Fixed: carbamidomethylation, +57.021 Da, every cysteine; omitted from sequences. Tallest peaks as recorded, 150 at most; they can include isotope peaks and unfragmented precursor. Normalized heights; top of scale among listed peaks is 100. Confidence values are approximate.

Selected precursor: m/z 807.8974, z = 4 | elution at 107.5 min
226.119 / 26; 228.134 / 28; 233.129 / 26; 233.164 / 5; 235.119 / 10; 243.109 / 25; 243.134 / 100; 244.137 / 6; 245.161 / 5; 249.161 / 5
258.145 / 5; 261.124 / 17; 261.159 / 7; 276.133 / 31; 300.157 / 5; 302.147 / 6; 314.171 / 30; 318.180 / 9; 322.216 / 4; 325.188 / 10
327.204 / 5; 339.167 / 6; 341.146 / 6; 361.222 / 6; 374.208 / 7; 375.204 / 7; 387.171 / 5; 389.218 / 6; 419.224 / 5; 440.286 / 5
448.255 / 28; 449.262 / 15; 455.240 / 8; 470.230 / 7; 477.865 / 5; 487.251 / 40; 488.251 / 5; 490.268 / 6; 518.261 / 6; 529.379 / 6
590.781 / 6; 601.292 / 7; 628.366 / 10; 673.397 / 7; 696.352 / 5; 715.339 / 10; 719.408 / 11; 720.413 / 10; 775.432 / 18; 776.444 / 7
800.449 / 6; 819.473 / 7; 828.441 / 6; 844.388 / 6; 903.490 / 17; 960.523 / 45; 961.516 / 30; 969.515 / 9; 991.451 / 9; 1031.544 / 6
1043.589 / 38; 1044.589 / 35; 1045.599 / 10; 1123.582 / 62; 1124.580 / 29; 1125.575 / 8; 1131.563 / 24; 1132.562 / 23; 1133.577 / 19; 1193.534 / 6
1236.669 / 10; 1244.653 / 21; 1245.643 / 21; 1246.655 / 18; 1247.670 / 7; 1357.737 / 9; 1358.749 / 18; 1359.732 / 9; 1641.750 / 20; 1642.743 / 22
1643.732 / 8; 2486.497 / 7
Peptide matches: {"LEAFGLEPYLGFLHPHLTSDFENNPNEK": "strong, 90%"}
Mass error: +1.3 ppm
Bonds covered: 9 of 27
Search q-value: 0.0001
Peak annotations: 243.134 b2, 244.137 b2 13C, 258.145 y2-H2O, 276.133 int(AFG), 300.157 int(GLE), 314.171 b3, 318.180 int(FGL), 341.146 int(PNE), 374.208 int(PYL), 389.218 int(AFGL), 455.240 int(GFLH), 470.230 y4-NH3, 487.251 y4, 488.251 y4 13C, 490.268 a5, 518.261 b5, 601.292 y5, 715.339 y6, 844.388 y7, 991.451 y8, 1641.750 y14, 1642.743 y14 13C

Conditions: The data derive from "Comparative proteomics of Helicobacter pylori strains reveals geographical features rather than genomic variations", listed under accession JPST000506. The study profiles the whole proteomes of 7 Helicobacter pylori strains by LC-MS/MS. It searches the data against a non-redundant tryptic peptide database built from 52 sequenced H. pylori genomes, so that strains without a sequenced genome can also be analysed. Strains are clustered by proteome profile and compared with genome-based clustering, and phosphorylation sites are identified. Experimental condition: organism: Helicobacter pylori. Digestion protease: trypsin.